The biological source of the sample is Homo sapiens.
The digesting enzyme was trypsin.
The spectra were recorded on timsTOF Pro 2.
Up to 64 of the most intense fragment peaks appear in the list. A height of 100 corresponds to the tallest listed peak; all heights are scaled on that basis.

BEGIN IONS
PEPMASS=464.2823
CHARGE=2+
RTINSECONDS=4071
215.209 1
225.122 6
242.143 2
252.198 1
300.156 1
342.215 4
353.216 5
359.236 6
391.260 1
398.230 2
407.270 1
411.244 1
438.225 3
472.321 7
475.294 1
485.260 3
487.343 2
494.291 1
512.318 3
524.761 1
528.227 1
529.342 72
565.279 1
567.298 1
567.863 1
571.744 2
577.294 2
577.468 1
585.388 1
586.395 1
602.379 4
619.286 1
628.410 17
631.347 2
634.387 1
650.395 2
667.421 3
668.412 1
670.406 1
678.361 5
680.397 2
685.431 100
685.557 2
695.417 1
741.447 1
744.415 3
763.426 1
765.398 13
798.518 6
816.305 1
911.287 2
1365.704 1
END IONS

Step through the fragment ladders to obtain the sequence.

Precursor neutral mass is 926.550 Da (m/z 464.2823, charge state 2+).

The y series goes from the C-terminus, and its starting value is water plus a proton (19.018):
y(n) 359.236: +340.218 = an unread stretch
y(n) 472.321: +113.085 = L/I
y(n) 529.342: +57.021 = G
y(n) 628.410: +99.068 = V
y(n) 685.431: +57.021 = G
y(n) 798.518: +113.087 = L/I
From the final y ion to the full peptide (MH+): 129.04 = E

These singly charged ions give only part of the sequence: ELGVGL[340.218 Da]. Leu and Ile weigh the same, so both are written L.

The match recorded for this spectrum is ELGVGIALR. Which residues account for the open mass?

340.218: ALR, 340.222 by calculation
The peptide's calculated mass is 926.555 Da.

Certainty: very strong
Explained peaks: 359.236 is y3, 472.321 is y4, 529.342 is y5, 628.410 is y6, 685.431 is y7, 798.518 is y8, 300.156 is b3, 342.215 is y3-NH3, 512.318 is y5-NH3, 225.122 is b2-H2O